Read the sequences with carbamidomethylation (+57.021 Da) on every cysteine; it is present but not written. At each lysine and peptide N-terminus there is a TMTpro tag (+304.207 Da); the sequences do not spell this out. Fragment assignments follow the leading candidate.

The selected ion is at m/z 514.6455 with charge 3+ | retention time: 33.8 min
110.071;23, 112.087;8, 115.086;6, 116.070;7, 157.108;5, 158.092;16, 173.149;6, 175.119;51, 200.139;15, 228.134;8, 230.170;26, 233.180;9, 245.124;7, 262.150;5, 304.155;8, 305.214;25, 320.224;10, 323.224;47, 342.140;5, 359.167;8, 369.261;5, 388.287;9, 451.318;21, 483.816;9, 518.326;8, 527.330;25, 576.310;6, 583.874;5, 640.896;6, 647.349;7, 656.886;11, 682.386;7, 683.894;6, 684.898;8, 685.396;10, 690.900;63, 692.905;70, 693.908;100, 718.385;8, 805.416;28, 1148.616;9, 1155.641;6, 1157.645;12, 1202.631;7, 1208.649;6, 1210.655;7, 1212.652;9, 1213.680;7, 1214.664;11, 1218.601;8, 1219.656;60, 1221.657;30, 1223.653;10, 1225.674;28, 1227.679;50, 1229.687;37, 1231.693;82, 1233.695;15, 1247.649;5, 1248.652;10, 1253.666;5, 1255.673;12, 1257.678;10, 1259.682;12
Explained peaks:
  175.12 y1 +R
  262.15 y2 +S
  576.31 y5 +SLN
  647.35 y6 +A
  718.39 y7 +A
  805.42 y8 +S
  369.26 b1++ +K
  483.82 b4++ +SAA
  527.33 b5++ +S
  583.87 b6++ +L
  640.90 b7++ +N
  157.11 y1-H2O
  158.09 y1-NH3
  245.12 y2-NH3
  359.17 y3-NH3
  518.33 b5-H2O++
  112.09 imm(R-NH3)
  305.21 tag ion
Interpretation: KSAASLNSR
Conf.: very high, 99%
Runners-up: n/a
Mods: only the fixed ones; Formula: C53[13C]14H118N16[15N]4O20; Calculated monoisotopic mass: 1540.9182 Da; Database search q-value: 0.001; Protein: Serine protease 1 (PRSS1, P00760); Order not fixed by the main ion series: none

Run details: Source organism: Homo sapiens. Proteins were subjected to digestion with trypsin. Run on Orbitrap Exploris 480, fragmented with HCD.